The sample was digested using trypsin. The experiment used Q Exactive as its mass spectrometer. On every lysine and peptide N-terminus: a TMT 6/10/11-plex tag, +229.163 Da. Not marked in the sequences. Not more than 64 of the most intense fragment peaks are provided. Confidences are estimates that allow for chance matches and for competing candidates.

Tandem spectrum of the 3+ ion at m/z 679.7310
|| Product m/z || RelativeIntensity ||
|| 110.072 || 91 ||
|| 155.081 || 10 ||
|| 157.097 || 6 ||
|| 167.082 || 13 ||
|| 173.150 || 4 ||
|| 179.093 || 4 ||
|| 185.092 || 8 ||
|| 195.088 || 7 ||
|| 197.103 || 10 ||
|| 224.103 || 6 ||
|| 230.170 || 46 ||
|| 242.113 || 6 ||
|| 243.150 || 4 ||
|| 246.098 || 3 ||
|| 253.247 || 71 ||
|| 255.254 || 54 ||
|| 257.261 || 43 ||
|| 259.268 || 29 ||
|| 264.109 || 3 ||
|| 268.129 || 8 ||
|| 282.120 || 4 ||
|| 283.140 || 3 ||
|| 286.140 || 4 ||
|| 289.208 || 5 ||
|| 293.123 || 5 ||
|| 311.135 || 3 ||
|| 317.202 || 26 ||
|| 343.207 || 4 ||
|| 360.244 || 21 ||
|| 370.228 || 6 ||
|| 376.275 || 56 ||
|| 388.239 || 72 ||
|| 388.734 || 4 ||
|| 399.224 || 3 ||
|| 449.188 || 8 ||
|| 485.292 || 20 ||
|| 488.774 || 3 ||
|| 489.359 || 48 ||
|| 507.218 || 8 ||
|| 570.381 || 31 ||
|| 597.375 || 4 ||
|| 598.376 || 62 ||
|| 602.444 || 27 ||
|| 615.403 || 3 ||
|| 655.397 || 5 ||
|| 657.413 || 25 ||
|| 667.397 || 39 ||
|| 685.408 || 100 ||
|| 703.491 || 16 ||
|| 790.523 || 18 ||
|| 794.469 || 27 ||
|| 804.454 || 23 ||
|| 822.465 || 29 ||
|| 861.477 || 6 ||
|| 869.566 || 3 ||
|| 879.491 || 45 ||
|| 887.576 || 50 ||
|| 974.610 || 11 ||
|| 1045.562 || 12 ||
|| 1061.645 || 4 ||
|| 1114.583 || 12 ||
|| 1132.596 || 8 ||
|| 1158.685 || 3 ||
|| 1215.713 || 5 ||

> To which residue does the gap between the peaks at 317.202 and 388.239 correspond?
Measured gap 71.037 versus residue mass 71.037: a match to alanine (A).

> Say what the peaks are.
y_1 at 376.275; y_2 at 489.359; y_3 at 602.444; y_4 at 703.491; y_5 at 790.523; y_6 at 887.576; y_7 at 974.610; y_8 at 1061.645; y_9 at 1158.685; y_10 at 1215.713; b_1 at 317.202; b_2 at 388.239; b_3 at 485.292; b_4 at 598.376; b_5 at 685.408; b_6 at 822.465; b_7 at 879.491; b_8²⁺ at 488.774; y_6-H2O at 869.566; b_2-H2O at 370.228; b_5-H2O at 667.397; b_6-H2O at 804.454; b_7-H2O at 861.477; b_9-H2O at 1045.562; b_10-H2O at 1132.596; a_1 at 289.208; a_2 at 360.244; a_4 at 570.381; a_5 at 657.413; a_6 at 794.469; int GP at 155.081; int PS-CO at 157.097; int PS-H2O at 167.082; int PS at 185.092; int HG at 195.088; int GPS-H2O at 224.103; int GPS at 242.113; int SHG-H2O at 264.109; int PST-H2O at 268.129; int SHG at 282.120; int PST at 286.140; int PSTL at 399.224; immonium H at 110.072; whole tag at 230.170

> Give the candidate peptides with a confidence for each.
SAPISHGPSSPSTLLK [0.99]

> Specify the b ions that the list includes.
b1, b2, b3, b4, b5, b6, b7 and b8.